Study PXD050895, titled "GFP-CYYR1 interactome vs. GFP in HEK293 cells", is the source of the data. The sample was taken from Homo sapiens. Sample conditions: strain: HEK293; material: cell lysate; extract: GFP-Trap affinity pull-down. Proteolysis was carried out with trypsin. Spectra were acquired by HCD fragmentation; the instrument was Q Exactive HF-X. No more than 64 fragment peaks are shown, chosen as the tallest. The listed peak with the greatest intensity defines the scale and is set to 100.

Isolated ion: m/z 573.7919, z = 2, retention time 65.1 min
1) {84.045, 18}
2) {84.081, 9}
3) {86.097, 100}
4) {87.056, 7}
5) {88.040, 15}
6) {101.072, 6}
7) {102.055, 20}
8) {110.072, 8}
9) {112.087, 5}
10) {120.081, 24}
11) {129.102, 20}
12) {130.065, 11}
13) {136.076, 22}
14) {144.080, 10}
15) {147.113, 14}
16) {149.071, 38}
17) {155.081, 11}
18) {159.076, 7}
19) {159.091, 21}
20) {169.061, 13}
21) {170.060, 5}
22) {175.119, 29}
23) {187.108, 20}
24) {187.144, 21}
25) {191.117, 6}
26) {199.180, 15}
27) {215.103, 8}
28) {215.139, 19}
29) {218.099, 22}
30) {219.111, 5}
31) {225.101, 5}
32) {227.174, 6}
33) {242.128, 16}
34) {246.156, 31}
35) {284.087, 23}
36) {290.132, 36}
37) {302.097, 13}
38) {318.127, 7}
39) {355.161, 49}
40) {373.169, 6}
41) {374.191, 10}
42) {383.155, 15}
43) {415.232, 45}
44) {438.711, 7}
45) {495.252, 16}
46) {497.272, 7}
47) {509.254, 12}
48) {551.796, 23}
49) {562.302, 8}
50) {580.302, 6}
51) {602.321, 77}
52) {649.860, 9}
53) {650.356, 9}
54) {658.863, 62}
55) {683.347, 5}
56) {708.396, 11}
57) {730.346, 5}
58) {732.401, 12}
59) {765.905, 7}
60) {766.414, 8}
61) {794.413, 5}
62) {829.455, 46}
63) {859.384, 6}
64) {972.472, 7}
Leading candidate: WMPGITQWK
P(correct): 0.99
Runners-up: none in contention
Modified residues: none
Calculated monoisotopic mass: 1145.5692 Da
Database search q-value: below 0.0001
Source protein: RNA cytosine C(5)-methyltransferase NSUN2 (NSUN2, Q08J23)
Protein positions: 357-365
Observed mass: 1145.569 Da
Annotated peaks:
- imm. Q-NH3, 84.045
- imm. K-NH3, 84.081
- imm. L/I, 86.097
- imm. Q, 101.072
- y1-H2O, 129.102
- y1, 147.113
- imm. W, 159.091
- a2, 290.132
- b2, 318.127
- y7²⁺, 415.232
- PGITQ internal, 497.272
- y4, 562.302
- PGITQW internal, 683.347
- y6, 732.401
- y7, 829.455